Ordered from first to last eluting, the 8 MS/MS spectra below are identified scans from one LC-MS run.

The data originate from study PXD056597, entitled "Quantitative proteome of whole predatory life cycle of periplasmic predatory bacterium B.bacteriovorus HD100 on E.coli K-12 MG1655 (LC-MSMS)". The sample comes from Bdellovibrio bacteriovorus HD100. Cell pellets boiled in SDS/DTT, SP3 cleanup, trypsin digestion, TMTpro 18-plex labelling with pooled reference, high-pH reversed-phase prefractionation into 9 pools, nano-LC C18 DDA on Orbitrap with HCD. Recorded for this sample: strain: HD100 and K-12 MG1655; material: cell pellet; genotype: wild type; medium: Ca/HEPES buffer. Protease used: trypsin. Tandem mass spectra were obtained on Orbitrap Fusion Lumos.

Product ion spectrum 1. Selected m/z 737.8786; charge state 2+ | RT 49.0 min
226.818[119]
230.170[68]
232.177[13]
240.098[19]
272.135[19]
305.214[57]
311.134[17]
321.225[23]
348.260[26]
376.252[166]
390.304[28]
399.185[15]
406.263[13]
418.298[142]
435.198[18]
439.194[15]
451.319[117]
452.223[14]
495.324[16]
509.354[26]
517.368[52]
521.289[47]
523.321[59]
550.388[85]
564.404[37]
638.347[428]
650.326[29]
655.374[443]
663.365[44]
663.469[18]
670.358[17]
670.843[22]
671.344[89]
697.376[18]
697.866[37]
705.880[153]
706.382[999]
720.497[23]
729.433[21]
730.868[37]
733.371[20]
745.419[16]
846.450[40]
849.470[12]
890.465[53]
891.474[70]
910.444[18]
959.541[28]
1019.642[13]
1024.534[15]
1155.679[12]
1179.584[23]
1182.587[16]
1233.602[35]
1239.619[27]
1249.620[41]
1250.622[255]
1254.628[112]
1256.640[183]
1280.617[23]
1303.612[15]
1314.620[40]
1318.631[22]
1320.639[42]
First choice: (tmtpro)-TDEM(ox)LIYNR
P(correct): 0.90
Mass error: -2.2 ppm
Matched intensity: 10%
Bonds covered: 5 of 8
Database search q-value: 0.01
Identified fragments:
226.818[119] = ?
230.170[68] = ?
232.177[13] = ?
240.098[19] = ?
272.135[19] = y2-NH3
305.214[57] = tag ion
311.134[17] = ?
321.225[23] = ?
348.260[26] = ?
376.252[166] = ?
390.304[28] = ?
399.185[15] = ?
406.263[13] = b1
418.298[142] = ?
435.198[18] = y3-NH3
439.194[15] = ?
451.319[117] = ?
452.223[14] = y3
495.324[16] = ?
509.354[26] = ?
517.368[52] = ?
521.289[47] = b2
523.321[59] = ?
550.388[85] = ?
564.404[37] = ?
638.347[428] = ?
650.326[29] = b3
655.374[443] = ?
663.365[44] = ?
663.469[18] = ?
670.358[17] = ?
670.843[22] = ?
671.344[89] = ?
697.376[18] = ?
697.866[37] = ?
705.880[153] = precursor-CH4SO²⁺
706.382[999] = ?
720.497[23] = ?
729.433[21] = ?
730.868[37] = ?
733.371[20] = ?
745.419[16] = ?
846.450[40] = b5-CH4SO
849.470[12] = ?
890.465[53] = y7-CH4SO
891.474[70] = ?
910.444[18] = b5
959.541[28] = ?
1019.642[13] = ?
1024.534[15] = ?
1155.679[12] = ?
1179.584[23] = ?
1182.587[16] = ?
1233.602[35] = ?
1239.619[27] = ?
1249.620[41] = ?
1250.622[255] = ?
1254.628[112] = ?
1256.640[183] = ?
1280.617[23] = ?
1303.612[15] = ?
1314.620[40] = ?
1318.631[22] = ?
1320.639[42] = ?

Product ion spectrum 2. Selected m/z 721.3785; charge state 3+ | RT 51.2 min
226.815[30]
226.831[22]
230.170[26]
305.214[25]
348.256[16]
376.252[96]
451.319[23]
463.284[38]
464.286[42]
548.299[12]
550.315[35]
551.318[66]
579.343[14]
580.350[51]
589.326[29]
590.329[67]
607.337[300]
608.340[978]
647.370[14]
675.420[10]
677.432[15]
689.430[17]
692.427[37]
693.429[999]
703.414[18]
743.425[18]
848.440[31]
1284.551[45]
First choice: (tmtpro)-DAGVGSGISNEQYEK(tmtpro)
P(correct): 0.90
Mass error: -0.5 ppm
Matched intensity: 5%
Bonds covered: 5 of 14
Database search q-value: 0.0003
Identified fragments:
226.815[30] = ?
226.831[22] = ?
230.170[26] = ?
305.214[25] = tag ion
348.256[16] = ?
376.252[96] = ?
451.319[23] = y1
463.284[38] = a2
464.286[42] = ?
548.299[12] = b3
550.315[35] = ?
551.318[66] = ?
579.343[14] = ?
580.350[51] = ?
589.326[29] = ?
590.329[67] = ?
607.337[300] = ?
608.340[978] = ?
647.370[14] = b4
675.420[10] = ?
677.432[15] = ?
689.430[17] = ?
692.427[37] = ?
693.429[999] = ?
703.414[18] = ?
743.425[18] = y3
848.440[31] = b7
1284.551[45] = ?

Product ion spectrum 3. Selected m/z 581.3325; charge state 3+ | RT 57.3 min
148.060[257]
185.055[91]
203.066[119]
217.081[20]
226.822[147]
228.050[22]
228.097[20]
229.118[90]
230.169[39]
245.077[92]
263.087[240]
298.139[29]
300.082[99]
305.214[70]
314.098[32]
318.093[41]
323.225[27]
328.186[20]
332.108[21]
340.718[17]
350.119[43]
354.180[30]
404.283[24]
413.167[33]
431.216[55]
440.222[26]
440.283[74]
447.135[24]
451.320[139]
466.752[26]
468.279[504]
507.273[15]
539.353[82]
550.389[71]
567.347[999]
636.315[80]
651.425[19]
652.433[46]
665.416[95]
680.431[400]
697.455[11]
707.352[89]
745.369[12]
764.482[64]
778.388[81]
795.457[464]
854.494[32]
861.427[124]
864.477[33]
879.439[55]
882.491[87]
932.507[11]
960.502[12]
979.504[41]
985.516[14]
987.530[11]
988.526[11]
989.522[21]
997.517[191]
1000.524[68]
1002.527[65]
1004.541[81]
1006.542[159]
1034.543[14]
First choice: (tmtpro)-SDEAATVVDVK(tmtpro)
P(correct): 0.90
Mass error: +0.1 ppm
Matched intensity: 15%
Bonds covered: 9 of 10
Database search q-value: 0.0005
Identified fragments:
148.060[257] = ?
185.055[91] = ?
203.066[119] = ?
217.081[20] = ?
226.822[147] = ?
228.050[22] = ?
228.097[20] = ?
229.118[90] = ?
230.169[39] = ?
245.077[92] = ?
263.087[240] = ?
298.139[29] = ?
300.082[99] = ?
305.214[70] = tag ion
314.098[32] = ?
318.093[41] = ?
323.225[27] = ?
328.186[20] = ?
332.108[21] = ?
340.718[17] = ?
350.119[43] = ?
354.180[30] = ?
404.283[24] = ?
413.167[33] = ?
431.216[55] = ?
440.222[26] = ?
440.283[74] = ?
447.135[24] = ?
451.320[139] = y1
466.752[26] = ?
468.279[504] = ?
507.273[15] = b2
539.353[82] = ?
550.389[71] = y2
567.347[999] = ?
636.315[80] = b3
651.425[19] = ?
652.433[46] = ?
665.416[95] = y3
680.431[400] = ?
697.455[11] = ?
707.352[89] = b4
745.369[12] = ?
764.482[64] = y4
778.388[81] = b5
795.457[464] = ?
854.494[32] = ?
861.427[124] = b6-H2O
864.477[33] = ?
879.439[55] = b6
882.491[87] = ?
932.507[11] = ?
960.502[12] = b7-H2O
979.504[41] = ?
985.516[14] = ?
987.530[11] = ?
988.526[11] = ?
989.522[21] = ?
997.517[191] = ?
1000.524[68] = ?
1002.527[65] = ?
1004.541[81] = ?
1006.542[159] = ?
1034.543[14] = ?

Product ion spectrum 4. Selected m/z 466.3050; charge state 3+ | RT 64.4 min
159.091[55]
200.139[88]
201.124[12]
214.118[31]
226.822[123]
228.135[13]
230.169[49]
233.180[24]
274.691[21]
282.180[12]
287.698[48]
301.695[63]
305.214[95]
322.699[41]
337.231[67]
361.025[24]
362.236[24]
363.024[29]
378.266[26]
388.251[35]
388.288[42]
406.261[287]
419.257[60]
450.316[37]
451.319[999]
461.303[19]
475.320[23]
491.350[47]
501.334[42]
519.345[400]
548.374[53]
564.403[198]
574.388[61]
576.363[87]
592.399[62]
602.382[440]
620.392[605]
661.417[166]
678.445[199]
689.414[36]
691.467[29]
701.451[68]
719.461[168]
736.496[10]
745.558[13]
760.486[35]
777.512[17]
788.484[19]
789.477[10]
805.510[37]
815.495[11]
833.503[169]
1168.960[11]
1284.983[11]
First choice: (tmtpro)-TLTVNIK(tmtpro)
P(correct): 0.99
Mass error: -1.1 ppm
Matched intensity: 79%
Bonds covered: 6 of 6
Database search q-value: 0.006
Identified fragments:
159.091[55] = ?
200.139[88] = internal-NI-CO
201.124[12] = internal-TV
214.118[31] = internal-VN
226.822[123] = ?
228.135[13] = internal-NI
230.169[49] = ?
233.180[24] = ?
274.691[21] = ?
282.180[12] = ?
287.698[48] = ?
301.695[63] = ?
305.214[95] = tag ion
322.699[41] = ?
337.231[67] = ?
361.025[24] = ?
362.236[24] = ?
363.024[29] = ?
378.266[26] = a1
388.251[35] = ?
388.288[42] = ?
406.261[287] = b1
419.257[60] = ?
450.316[37] = ?
451.319[999] = y1
461.303[19] = ?
475.320[23] = ?
491.350[47] = a2
501.334[42] = b2-H2O
519.345[400] = b2
548.374[53] = ?
564.403[198] = y2
574.388[61] = ?
576.363[87] = ?
592.399[62] = a3
602.382[440] = b3-H2O
620.392[605] = b3
661.417[166] = y3-NH3
678.445[199] = y3
689.414[36] = ?
691.467[29] = a4
701.451[68] = b4-H2O
719.461[168] = b4
736.496[10] = ?
745.558[13] = ?
760.486[35] = y4-NH3
777.512[17] = y4
788.484[19] = ?
789.477[10] = ?
805.510[37] = a5
815.495[11] = b5-H2O
833.503[169] = b5
1168.960[11] = ?
1284.983[11] = ?

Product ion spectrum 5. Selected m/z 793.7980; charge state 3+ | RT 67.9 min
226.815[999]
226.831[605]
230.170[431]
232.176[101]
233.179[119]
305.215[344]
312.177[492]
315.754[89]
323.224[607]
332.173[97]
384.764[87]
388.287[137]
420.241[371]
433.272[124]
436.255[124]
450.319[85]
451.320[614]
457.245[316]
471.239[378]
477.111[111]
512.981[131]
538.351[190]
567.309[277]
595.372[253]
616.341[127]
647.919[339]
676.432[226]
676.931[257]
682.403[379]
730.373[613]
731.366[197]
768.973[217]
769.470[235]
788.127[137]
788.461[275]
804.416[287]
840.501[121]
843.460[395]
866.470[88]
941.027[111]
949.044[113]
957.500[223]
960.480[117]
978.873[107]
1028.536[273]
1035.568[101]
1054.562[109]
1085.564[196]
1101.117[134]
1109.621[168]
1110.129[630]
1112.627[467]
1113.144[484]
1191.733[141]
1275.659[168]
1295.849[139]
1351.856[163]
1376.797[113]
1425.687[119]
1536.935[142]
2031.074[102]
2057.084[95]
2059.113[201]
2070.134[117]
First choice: (tmtpro)-DFYINAGPGSGLK(tmtpro)K(tmtpro)
P(correct): 0.99
Mass error: -2.4 ppm
Matched intensity: 34%
Bonds covered: 8 of 13
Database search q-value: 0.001
Identified fragments:
226.815[999] = ?
226.831[605] = ?
230.170[431] = ?
232.176[101] = ?
233.179[119] = ?
305.215[344] = tag ion
312.177[492] = ?
315.754[89] = ?
323.224[607] = ?
332.173[97] = ?
384.764[87] = ?
388.287[137] = ?
420.241[371] = b1
433.272[124] = ?
436.255[124] = ?
450.319[85] = ?
451.320[614] = y1
457.245[316] = ?
471.239[378] = ?
477.111[111] = ?
512.981[131] = ?
538.351[190] = ?
567.309[277] = b2
595.372[253] = ?
616.341[127] = ?
647.919[339] = y7²⁺
676.432[226] = y8²⁺
676.931[257] = y8²⁺+i
682.403[379] = ?
730.373[613] = b3
731.366[197] = ?
768.973[217] = y10²⁺
769.470[235] = y10²⁺+i
788.127[137] = precursor-NH3³⁺
788.461[275] = precursor-NH3³⁺+i
804.416[287] = ?
840.501[121] = ?
843.460[395] = b4
866.470[88] = ?
941.027[111] = ?
949.044[113] = ?
957.500[223] = b5
960.480[117] = ?
978.873[107] = ?
1028.536[273] = b6
1035.568[101] = ?
1054.562[109] = ?
1085.564[196] = b7
1101.117[134] = ?
1109.621[168] = ?
1110.129[630] = ?
1112.627[467] = ?
1113.144[484] = ?
1191.733[141] = ?
1275.659[168] = ?
1295.849[139] = ?
1351.856[163] = y8
1376.797[113] = ?
1425.687[119] = ?
1536.935[142] = y10
2031.074[102] = ?
2057.084[95] = ?
2059.113[201] = ?
2070.134[117] = ?

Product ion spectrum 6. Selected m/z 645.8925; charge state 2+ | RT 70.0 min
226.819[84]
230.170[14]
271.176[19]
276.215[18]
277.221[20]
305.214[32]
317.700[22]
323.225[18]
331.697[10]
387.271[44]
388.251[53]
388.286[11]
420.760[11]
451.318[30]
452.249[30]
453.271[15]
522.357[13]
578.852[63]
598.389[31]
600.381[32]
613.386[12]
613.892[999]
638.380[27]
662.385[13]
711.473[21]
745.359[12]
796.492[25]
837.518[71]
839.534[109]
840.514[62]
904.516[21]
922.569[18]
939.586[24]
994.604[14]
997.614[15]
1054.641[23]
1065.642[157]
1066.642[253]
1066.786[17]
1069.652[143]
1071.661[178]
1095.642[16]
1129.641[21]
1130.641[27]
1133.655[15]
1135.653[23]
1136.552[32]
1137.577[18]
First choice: (tmtpro)-M(ox)PLIEVIR
P(correct): 0.90
Mass error: +0.2 ppm
Matched intensity: 48%
Bonds covered: 3 of 7
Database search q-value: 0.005
Identified fragments:
226.819[84] = ?
230.170[14] = ?
271.176[19] = y2-NH3
276.215[18] = ?
277.221[20] = ?
305.214[32] = tag ion
317.700[22] = ?
323.225[18] = ?
331.697[10] = ?
387.271[44] = y3
388.251[53] = ?
388.286[11] = ?
420.760[11] = ?
451.318[30] = ?
452.249[30] = b1
453.271[15] = ?
522.357[13] = ?
578.852[63] = ?
598.389[31] = b3-CH4SO
600.381[32] = ?
613.386[12] = ?
613.892[999] = precursor-CH4SO²⁺
638.380[27] = ?
662.385[13] = b3
711.473[21] = b4-CH4SO
745.359[12] = ?
796.492[25] = ?
837.518[71] = ?
839.534[109] = y7
840.514[62] = b5-CH4SO
904.516[21] = b5
922.569[18] = ?
939.586[24] = b6-CH4SO
994.604[14] = ?
997.614[15] = ?
1054.641[23] = ?
1065.642[157] = ?
1066.642[253] = ?
1066.786[17] = ?
1069.652[143] = ?
1071.661[178] = ?
1095.642[16] = ?
1129.641[21] = ?
1130.641[27] = ?
1133.655[15] = ?
1135.653[23] = ?
1136.552[32] = ?
1137.577[18] = ?

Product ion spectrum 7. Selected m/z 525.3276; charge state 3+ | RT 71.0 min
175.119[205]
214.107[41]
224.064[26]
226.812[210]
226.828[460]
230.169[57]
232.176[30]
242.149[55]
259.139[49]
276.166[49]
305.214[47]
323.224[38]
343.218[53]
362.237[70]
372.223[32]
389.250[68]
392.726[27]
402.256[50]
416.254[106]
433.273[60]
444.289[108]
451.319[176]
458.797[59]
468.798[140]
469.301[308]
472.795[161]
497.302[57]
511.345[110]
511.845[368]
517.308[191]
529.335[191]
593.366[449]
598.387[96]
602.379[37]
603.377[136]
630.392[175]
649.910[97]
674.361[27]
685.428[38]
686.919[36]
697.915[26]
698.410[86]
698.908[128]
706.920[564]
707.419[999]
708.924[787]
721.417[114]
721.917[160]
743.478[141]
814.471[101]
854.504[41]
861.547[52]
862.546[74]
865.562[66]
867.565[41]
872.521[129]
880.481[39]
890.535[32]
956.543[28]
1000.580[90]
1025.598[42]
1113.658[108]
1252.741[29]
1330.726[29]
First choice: (tmtpro)-RLQELIQLTR
P(correct): 0.99
Mass error: -1.7 ppm
Matched intensity: 29%
Bonds covered: 9 of 9
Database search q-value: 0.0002
Identified fragments:
175.119[205] = y1
214.107[41] = ?
224.064[26] = ?
226.812[210] = ?
226.828[460] = ?
230.169[57] = ?
232.176[30] = ?
242.149[55] = ?
259.139[49] = y2-NH3
276.166[49] = y2
305.214[47] = tag ion
323.224[38] = ?
343.218[53] = b3-NH3²⁺
362.237[70] = ?
372.223[32] = y3-NH3
389.250[68] = y3
392.726[27] = ?
402.256[50] = ?
416.254[106] = b4²⁺
433.273[60] = ?
444.289[108] = ?
451.319[176] = ?
458.797[59] = ?
468.798[140] = ?
469.301[308] = ?
472.795[161] = b5²⁺
497.302[57] = ?
511.345[110] = ?
511.845[368] = ?
517.308[191] = y4
529.335[191] = b6²⁺
593.366[449] = b7²⁺
598.387[96] = ?
602.379[37] = ?
603.377[136] = ?
630.392[175] = y5
649.910[97] = b8²⁺
674.361[27] = ?
685.428[38] = b3-NH3
686.919[36] = ?
697.915[26] = ?
698.410[86] = ?
698.908[128] = ?
706.920[564] = ?
707.419[999] = ?
708.924[787] = ?
721.417[114] = ?
721.917[160] = ?
743.478[141] = y6
814.471[101] = b4-NH3
854.504[41] = y7-H2O
861.547[52] = ?
862.546[74] = ?
865.562[66] = ?
867.565[41] = ?
872.521[129] = y7
880.481[39] = ?
890.535[32] = ?
956.543[28] = ?
1000.580[90] = y8
1025.598[42] = ?
1113.658[108] = y9
1252.741[29] = ?
1330.726[29] = ?

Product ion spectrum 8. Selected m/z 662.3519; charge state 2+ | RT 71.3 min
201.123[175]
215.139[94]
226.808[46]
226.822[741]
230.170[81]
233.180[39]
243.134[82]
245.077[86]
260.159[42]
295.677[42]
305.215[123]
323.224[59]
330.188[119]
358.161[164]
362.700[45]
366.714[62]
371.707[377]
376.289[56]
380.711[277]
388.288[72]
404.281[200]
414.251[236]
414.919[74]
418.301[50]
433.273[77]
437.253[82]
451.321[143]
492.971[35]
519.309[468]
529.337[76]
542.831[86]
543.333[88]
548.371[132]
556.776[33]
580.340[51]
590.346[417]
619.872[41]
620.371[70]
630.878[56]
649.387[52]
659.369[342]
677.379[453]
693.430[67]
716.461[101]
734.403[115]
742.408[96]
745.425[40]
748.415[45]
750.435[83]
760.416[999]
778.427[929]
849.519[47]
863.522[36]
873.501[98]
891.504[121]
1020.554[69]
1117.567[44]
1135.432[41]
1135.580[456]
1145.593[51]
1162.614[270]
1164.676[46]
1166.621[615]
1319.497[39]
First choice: (tmtpro)-VDASTLEDLG
P(correct): 0.99
Mass error: +0.2 ppm
Matched intensity: 51%
Bonds covered: 8 of 9
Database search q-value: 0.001
Identified fragments:
201.123[175] = ?
215.139[94] = internal-TL
226.808[46] = ?
226.822[741] = ?
230.170[81] = ?
233.180[39] = ?
243.134[82] = internal-LE
245.077[86] = internal-ED
260.159[42] = ?
295.677[42] = ?
305.215[123] = tag ion
323.224[59] = ?
330.188[119] = ?
358.161[164] = internal-LED
362.700[45] = ?
366.714[62] = ?
371.707[377] = ?
376.289[56] = a1
380.711[277] = ?
388.288[72] = ?
404.281[200] = b1
414.251[236] = ?
414.919[74] = ?
418.301[50] = ?
433.273[77] = ?
437.253[82] = ?
451.321[143] = ?
492.971[35] = ?
519.309[468] = b2
529.337[76] = ?
542.831[86] = ?
543.333[88] = ?
548.371[132] = ?
556.776[33] = ?
580.340[51] = ?
590.346[417] = b3
619.872[41] = ?
620.371[70] = ?
630.878[56] = ?
649.387[52] = a4
659.369[342] = b4-H2O
677.379[453] = b4
693.430[67] = ?
716.461[101] = ?
734.403[115] = ?
742.408[96] = ?
745.425[40] = ?
748.415[45] = ?
750.435[83] = a5
760.416[999] = b5-H2O
778.427[929] = b5
849.519[47] = ?
863.522[36] = ?
873.501[98] = b6-H2O
891.504[121] = b6
1020.554[69] = b7
1117.567[44] = b8-H2O
1135.432[41] = ?
1135.580[456] = b8
1145.593[51] = ?
1162.614[270] = ?
1164.676[46] = ?
1166.621[615] = ?
1319.497[39] = ?